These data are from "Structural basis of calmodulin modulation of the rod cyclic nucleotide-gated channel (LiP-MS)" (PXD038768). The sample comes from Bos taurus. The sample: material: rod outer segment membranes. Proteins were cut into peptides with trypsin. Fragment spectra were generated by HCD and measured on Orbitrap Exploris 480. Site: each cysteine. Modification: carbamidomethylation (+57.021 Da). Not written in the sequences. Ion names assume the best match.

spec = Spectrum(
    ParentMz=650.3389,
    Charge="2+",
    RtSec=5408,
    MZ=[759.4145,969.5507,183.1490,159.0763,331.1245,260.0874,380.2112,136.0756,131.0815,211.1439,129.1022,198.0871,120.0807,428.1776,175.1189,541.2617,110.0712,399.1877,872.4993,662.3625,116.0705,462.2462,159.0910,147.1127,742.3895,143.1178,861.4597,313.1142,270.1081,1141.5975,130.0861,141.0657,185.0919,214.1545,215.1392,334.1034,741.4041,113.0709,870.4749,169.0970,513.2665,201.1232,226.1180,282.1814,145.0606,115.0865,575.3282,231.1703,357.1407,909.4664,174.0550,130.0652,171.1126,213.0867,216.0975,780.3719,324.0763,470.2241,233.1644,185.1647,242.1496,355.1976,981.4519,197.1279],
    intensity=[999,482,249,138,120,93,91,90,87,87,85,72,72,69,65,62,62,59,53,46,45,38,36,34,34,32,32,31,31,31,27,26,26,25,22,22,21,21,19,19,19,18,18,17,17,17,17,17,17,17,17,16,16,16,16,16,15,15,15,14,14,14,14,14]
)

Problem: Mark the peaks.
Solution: 175.1189: y(1)+ +R; 462.2462: y(3)+ +TW; 575.3282: y(4)+ +I; 662.3625: y(5)+ +S; 759.4145: y(6)+ +P; 380.2112: y(6)++; 872.4993: y(7)+ +I; 969.5507: y(8)+ +P; 1141.5975: y(10)+ +GD; 159.0763: b(2)+ +AS; 216.0975: b(3)+ +G; 331.1245: b(4)+ +D; 428.1776: b(5)+ +P; 541.2617: b(6)+ +I; 741.4041: y(6)-H2O+; 742.3895: y(6)-NH3+; 141.0657: b(2)-H2O+; 198.0871: b(3)-H2O+; 313.1142: b(4)-H2O+; 131.0815: a(2)+; 513.2665: a(6)+; 145.0606: int. SG; 183.1490: int. PI-CO; 185.0919: int. PS; 197.1279: int. IT-H2O; 201.1232: int. SI; 211.1439: int. PI; 213.0867: int. DP; 215.1392: int. IT; 260.0874: int. SGD; 270.1081: int. GDP; 357.1407: int. SGDP; 159.0910: imm(W)

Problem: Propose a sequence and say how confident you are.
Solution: ASGDPIPSITWR (firm, 99%)